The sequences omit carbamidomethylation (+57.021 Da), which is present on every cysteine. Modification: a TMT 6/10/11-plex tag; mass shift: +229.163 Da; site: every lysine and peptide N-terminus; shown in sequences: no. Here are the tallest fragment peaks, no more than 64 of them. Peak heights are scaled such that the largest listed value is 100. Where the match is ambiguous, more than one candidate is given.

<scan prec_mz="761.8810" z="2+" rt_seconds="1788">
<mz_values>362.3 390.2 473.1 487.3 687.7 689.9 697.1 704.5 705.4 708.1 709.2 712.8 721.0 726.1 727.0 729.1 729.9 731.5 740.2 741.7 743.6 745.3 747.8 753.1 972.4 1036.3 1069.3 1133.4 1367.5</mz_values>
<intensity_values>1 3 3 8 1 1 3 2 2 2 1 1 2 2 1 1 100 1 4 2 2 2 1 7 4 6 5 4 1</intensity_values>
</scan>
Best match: CPM(ox)VTSDIAQR
Confidence: high, 90%
PTMs: oxidation on M3 | Chemical formula: C59[13C]4H108N17[15N]O21S2 | Theoretical neutral mass: 1521.7482 Da | Precursor mass error: -0.5 ppm | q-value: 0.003 | Protein: Zinc finger protein 644 (ZNF644, Q9H582) | Taxon: Homo sapiens | Measured neutral mass: 1521.747 Da | Order not shown by the fragments: P2-R11
Ions assigned:
* 487.3 = y4 or b2
* 753.1 = precursor-H2O++
* 1133.4 = y10
* 390.2 = b1
* 705.4 = a4

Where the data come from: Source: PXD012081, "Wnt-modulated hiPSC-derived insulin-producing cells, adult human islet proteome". The sample was prepared from Homo sapiens. Experimental condition: run type: fraction series; material: hiPSC-derived pancreatic endocrine cells and adult pancreatic islets (mixed in TMT pool); extract: basic pH reversed-phase peptide fraction. The peptides result from digestion with trypsin. Instrument used: Orbitrap Fusion. Fragmentation used: CID. Low-resolution MS/MS; allow 0.5 m/z on fragment masses.